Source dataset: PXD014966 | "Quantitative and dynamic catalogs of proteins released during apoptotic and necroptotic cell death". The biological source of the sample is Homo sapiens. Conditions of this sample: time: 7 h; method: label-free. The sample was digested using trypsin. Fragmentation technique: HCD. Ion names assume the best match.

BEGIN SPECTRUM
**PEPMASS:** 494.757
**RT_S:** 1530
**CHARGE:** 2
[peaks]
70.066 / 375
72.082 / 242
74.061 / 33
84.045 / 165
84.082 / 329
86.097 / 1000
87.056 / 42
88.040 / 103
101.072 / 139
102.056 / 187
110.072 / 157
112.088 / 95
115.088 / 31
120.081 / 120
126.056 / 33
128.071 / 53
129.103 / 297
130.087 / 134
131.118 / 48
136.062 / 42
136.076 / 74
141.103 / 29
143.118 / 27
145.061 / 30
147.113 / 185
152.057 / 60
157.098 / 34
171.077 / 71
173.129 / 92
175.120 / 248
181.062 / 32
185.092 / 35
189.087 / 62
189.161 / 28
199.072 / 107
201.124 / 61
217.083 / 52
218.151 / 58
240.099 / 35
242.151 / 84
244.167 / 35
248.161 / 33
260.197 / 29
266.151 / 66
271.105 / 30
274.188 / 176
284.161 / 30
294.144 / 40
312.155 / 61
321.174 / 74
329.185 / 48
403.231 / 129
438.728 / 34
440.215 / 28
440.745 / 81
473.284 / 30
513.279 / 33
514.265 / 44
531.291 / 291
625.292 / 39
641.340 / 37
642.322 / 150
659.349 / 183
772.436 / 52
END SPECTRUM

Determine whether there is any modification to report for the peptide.
Modifications to report: none.

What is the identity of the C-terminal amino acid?
Arginine, i.e. R.

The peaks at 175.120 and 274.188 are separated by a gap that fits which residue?
That is a gap of 99.068, so it matches valine (V) (residue mass 99.068).

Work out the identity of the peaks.
y1 175.120
y2 274.188
y3 403.231
y4 531.291
y4(2+) 266.151
y5 659.349
y6 772.436
b2 217.083
y4-18 513.279
y4-17 514.265
y5-18 641.340
y5-17 642.322
y5-18(2+) 321.174
b2-18 199.072
b3-18 312.155
b4-18 440.215
a1 102.056
a2 189.087
internal SL-28 173.129
internal SL 201.124
internal LQ 242.151
internal SLQ 329.185
immonium V 72.082
immonium E-18 84.045
immonium L/I 86.097
immonium Q 101.072
immonium R-17 112.088

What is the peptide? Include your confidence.
ESLQQEVR
Probability correct: 99%

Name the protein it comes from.
TBC1 domain family member 2B (TBC1D2B, Q9UPU7), residues 420 to 427.

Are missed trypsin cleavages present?
The peptide contains none.

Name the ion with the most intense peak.
m/z 86.097 = immonium L/I; the immonium ion of leucine or isoleucine.

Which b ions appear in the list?
b2.